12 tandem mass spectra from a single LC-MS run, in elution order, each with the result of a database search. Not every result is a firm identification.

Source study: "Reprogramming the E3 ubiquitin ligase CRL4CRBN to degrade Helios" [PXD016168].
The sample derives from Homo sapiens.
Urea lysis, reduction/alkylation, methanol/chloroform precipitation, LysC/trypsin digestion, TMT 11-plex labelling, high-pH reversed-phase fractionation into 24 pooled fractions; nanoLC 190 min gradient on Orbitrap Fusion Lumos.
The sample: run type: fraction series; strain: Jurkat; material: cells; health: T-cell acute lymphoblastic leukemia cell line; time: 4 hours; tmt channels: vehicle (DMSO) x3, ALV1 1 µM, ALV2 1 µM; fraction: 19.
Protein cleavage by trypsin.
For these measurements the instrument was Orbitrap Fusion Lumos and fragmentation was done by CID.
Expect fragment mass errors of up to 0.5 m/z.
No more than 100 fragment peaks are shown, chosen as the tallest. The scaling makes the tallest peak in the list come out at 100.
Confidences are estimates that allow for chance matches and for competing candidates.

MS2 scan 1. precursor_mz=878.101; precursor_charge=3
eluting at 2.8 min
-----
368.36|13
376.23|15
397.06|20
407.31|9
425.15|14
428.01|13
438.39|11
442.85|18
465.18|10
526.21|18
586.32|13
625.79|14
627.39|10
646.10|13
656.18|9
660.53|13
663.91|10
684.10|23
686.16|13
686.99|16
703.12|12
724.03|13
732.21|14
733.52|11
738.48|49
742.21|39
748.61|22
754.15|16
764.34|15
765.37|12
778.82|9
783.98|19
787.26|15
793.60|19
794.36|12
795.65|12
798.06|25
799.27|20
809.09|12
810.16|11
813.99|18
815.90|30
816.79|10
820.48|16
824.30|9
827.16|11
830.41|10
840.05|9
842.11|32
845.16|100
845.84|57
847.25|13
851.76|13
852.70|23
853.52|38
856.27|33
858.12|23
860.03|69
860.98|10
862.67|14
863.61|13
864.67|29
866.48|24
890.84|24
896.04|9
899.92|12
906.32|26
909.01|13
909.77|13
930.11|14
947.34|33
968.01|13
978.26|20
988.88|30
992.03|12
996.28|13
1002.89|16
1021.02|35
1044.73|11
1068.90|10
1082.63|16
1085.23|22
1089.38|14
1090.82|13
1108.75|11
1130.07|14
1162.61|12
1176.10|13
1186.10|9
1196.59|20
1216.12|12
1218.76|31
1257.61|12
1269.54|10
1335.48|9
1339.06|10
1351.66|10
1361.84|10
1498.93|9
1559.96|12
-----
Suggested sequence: no reliable match

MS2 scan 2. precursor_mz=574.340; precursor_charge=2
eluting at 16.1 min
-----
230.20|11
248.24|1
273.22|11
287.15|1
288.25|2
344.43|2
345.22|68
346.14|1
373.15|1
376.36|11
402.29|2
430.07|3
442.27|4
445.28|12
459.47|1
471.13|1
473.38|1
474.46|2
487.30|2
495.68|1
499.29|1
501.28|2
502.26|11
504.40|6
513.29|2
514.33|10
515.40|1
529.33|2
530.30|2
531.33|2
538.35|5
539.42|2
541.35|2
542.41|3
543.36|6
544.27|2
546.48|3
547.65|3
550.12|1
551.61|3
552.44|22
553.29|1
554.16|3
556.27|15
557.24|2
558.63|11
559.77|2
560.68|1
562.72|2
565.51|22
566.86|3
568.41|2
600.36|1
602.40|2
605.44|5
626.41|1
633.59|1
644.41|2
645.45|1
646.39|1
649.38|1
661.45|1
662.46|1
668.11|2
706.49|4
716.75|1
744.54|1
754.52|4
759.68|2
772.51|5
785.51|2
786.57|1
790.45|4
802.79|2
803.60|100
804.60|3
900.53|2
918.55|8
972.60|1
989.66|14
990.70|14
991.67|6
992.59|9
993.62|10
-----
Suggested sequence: unknown

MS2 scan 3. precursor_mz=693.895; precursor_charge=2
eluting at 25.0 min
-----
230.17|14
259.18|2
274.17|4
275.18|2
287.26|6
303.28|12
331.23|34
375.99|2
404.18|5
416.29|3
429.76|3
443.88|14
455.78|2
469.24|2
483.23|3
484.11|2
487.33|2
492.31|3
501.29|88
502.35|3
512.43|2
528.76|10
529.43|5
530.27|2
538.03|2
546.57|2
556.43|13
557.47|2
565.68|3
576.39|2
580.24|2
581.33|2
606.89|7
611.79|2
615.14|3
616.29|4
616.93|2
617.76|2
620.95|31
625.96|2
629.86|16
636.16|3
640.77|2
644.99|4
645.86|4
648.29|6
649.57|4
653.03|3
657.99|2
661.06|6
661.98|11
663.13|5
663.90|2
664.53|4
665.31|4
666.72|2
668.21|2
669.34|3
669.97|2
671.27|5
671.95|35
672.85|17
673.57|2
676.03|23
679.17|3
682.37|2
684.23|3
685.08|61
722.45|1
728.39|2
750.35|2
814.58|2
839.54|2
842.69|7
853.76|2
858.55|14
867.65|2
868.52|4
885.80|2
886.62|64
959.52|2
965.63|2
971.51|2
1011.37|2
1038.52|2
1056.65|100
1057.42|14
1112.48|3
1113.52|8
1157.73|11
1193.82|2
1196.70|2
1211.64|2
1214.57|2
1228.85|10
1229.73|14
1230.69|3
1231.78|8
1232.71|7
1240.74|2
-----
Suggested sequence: (+229.16)-TPTK(+229.16)PPC(+57.02)Q
Match confidence: 0.90
Formula: C55[13C]8H105N13[15N]2O17S
Monoisotopic mass: 1385.7743 Da
Explained intensity: 54%
Annotation:
303.28 → a1
331.23 → b1
404.18 → y3
429.76 → y5^2
443.88 → b4^2
483.23 → y4-18
501.29 → y4
502.35 → y4 isotope
528.76 → y7^2
529.43 → b3
530.27 → b3 isotope
620.95 → b7^2
685.08 → precursor-18^2
858.55 → y5
886.62 → b4
959.52 → y6
1056.65 → y7

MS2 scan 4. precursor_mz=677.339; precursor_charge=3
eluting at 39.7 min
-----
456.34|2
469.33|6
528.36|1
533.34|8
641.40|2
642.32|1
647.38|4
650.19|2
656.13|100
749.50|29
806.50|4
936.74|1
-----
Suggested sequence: (+229.16)-IERPGEGSPMVDNPM(+15.99)R
Match confidence: 0.90
Formula: C81[13C]4H141N24[15N]O28S2
Monoisotopic mass: 2028.9924 Da
Explained intensity: 26%
Annotation:
533.34 → y4
749.50 → b12^2
806.50 → b13^2

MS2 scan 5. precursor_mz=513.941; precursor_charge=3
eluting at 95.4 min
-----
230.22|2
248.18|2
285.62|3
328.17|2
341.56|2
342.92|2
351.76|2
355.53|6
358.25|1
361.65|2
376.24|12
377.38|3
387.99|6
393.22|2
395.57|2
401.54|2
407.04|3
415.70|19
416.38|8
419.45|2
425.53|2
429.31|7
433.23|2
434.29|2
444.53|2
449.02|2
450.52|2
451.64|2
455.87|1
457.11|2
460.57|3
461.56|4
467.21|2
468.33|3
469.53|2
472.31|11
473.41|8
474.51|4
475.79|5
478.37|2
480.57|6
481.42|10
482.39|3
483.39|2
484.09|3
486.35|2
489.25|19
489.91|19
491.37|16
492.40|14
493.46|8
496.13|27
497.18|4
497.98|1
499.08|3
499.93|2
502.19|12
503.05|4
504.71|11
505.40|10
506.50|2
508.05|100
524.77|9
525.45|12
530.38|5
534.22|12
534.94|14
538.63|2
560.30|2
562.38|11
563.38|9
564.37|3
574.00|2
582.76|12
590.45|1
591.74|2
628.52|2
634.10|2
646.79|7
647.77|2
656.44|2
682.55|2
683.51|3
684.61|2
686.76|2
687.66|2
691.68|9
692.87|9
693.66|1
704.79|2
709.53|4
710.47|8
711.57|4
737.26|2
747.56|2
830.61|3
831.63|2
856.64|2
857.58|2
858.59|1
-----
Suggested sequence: no peptide assigned

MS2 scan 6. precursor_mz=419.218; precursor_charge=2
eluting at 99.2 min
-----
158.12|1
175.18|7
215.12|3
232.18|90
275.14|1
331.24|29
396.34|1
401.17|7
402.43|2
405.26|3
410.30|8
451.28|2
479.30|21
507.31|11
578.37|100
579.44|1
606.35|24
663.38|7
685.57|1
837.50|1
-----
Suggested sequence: (+42.01)-M(+15.99)LGFVGR
Match confidence: 0.60
Not ruled out: another sequence or form (0.40)
Annotation:
158.12 → y1-17
175.18 → y1
215.12 → y2-17
232.18 → y2
331.24 → y3
410.30 → precursor-18^2
479.30 → a4
507.31 → b4
578.37 → a5
606.35 → b5
663.38 → b6

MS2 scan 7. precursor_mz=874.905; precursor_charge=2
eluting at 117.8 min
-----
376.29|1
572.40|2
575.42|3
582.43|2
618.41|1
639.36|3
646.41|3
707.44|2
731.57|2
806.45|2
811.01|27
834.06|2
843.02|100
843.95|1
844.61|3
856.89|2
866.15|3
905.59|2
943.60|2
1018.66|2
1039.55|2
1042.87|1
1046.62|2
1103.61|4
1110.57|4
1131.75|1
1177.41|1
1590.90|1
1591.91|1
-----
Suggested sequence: (+229.16)-M(+15.99)FDMGFEPQVM(+15.99)R
Match confidence: 0.60
Not ruled out: another sequence or form (0.40)
Annotation:
639.36 → b3
646.41 → y5
866.15 → precursor-18^2
905.59 → y7-17
1103.61 → b7
1110.57 → y9

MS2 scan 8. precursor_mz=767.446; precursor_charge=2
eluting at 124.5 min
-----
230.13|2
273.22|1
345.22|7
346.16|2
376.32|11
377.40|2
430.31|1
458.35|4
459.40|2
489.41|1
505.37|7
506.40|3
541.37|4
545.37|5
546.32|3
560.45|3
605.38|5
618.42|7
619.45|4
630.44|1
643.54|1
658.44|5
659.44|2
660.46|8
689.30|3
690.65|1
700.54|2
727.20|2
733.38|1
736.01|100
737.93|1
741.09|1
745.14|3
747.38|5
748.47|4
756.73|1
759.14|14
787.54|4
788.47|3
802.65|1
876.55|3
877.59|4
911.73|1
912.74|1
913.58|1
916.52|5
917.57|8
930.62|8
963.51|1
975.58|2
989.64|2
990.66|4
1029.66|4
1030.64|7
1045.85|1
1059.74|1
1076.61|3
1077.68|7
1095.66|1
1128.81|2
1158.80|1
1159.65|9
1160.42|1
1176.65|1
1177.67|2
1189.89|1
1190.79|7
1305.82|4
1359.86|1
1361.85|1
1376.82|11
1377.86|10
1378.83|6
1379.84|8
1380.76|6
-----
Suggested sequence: unknown

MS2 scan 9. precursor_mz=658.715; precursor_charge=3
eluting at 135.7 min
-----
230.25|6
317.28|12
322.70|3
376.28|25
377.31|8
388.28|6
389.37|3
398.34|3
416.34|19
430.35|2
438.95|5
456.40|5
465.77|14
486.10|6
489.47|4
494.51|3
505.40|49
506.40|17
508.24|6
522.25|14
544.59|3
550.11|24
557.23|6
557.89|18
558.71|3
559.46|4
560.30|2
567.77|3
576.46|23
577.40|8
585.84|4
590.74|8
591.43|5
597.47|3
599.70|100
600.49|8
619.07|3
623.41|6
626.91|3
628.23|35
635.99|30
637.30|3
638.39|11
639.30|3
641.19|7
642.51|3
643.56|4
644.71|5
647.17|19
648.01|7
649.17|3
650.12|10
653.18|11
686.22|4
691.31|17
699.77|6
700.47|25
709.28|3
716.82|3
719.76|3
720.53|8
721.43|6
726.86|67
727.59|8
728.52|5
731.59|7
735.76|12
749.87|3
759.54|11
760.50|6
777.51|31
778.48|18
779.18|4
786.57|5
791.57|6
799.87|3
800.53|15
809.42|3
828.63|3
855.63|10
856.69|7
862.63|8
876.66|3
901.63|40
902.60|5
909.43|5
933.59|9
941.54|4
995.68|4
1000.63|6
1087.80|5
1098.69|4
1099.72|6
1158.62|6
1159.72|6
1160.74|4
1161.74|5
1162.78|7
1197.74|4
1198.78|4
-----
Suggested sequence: unidentified

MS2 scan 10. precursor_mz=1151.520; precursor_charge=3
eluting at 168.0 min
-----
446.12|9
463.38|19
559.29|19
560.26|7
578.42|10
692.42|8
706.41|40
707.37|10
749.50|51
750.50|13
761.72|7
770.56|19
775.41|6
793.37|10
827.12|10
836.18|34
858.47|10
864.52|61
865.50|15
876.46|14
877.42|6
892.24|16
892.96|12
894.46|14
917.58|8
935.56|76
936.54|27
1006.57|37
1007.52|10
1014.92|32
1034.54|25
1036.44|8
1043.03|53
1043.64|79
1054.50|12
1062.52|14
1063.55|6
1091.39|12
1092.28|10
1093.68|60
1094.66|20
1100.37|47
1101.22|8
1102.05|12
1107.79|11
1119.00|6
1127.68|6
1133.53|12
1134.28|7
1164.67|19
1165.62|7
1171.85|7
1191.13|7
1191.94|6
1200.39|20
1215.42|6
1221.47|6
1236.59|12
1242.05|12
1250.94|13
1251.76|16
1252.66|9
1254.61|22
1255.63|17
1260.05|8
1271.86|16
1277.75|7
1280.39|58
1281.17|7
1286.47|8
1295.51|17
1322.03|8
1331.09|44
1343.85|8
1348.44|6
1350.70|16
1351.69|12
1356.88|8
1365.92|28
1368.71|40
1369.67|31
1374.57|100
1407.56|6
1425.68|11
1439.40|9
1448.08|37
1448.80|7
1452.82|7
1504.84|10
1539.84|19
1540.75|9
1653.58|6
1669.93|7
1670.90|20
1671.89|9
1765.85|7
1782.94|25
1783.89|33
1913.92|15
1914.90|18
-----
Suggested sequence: no reliable match

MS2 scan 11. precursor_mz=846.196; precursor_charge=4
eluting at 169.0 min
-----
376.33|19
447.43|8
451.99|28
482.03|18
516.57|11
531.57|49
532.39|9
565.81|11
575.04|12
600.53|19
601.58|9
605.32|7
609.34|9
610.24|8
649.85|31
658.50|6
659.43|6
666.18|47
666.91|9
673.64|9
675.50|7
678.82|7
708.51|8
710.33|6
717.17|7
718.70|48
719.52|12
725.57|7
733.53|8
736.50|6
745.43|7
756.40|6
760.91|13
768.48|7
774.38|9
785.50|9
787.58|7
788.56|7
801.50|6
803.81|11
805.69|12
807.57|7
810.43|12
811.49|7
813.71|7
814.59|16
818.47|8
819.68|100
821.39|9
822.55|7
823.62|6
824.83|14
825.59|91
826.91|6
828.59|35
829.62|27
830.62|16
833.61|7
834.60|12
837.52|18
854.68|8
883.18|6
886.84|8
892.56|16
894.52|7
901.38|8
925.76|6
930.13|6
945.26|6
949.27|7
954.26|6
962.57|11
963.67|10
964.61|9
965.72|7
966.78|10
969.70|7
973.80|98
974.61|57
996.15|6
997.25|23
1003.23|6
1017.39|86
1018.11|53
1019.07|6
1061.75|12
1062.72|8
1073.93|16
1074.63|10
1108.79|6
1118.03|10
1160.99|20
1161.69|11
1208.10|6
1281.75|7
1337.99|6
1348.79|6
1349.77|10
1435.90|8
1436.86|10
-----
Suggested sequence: no reliable match

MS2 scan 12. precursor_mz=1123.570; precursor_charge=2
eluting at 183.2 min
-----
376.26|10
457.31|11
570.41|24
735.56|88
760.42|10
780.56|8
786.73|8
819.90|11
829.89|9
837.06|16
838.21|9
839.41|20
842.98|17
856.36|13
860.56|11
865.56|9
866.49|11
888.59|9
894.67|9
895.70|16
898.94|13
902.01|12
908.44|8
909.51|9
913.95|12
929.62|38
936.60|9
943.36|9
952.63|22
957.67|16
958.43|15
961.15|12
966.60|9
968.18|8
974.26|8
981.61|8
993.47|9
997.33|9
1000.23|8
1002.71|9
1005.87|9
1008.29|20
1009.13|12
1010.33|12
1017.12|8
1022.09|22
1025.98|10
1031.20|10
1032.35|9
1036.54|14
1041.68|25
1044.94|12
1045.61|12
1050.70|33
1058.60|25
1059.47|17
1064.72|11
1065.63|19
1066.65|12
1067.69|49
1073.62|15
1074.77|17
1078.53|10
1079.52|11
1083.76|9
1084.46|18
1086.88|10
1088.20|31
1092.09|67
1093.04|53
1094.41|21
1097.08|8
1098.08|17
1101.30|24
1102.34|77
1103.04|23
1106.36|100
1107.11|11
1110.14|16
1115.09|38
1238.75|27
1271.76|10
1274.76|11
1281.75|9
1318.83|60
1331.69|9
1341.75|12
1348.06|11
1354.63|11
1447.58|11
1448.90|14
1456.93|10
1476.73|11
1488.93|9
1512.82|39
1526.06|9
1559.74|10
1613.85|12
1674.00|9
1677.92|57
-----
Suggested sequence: unidentified